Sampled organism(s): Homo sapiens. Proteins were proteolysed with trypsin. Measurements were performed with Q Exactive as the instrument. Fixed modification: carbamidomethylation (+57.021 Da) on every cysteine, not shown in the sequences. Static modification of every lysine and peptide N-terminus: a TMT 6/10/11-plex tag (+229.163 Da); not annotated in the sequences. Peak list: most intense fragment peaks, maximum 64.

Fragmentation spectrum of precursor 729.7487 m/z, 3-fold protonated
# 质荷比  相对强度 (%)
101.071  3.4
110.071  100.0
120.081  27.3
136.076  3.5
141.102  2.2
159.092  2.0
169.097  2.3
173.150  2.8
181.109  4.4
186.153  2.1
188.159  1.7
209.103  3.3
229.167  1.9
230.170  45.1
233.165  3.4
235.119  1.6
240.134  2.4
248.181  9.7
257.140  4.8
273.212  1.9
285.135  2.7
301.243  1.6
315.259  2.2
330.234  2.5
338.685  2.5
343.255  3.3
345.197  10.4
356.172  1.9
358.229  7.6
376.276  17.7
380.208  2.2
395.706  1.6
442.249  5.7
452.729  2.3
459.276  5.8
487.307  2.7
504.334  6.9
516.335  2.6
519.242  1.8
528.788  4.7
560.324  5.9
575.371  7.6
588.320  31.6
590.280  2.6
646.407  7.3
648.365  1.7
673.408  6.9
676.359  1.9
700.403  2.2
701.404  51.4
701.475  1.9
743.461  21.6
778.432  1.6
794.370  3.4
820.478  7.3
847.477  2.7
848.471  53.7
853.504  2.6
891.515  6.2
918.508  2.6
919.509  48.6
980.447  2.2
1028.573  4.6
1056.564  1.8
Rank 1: QTELFAHFIQPAAQK
Reliability: confident, 99%
Runners-up: n/a
Elemental formula: C96[13C]8H161N23[15N]2O26; Precursor error: -0.5 ppm; Protein match: SWI/SNF-related matrix-associated actin-dependent regulator of chromatin subfamily A member 5 (SMARCA5, O60264); Position in protein: 98-112; Species: Homo sapiens; Measured neutral mass: 2186.224 Da
Marked peaks: imm. Q 101.071; imm. H 110.071; imm. F 120.081; int PA-CO 141.102; int PA 169.097; int AH-CO 181.109; int AH 209.103; whole tag 230.170; int PAA 240.134; int HF-CO 257.140; int HF 285.135; a1 330.234; int FAH 356.172; b1 358.229; y1 376.276; b2-NH3 442.249; b2 459.276; y2-NH3 487.307; y2 504.334; b7²⁺ 528.788; a3 560.324; y3 575.371; b3 588.320; y4 646.407; a4 673.408; b4 701.404; y5 743.461; a5 820.478; b5 848.471; a6 891.515; b6 919.509; a7 1028.573; b7 1056.564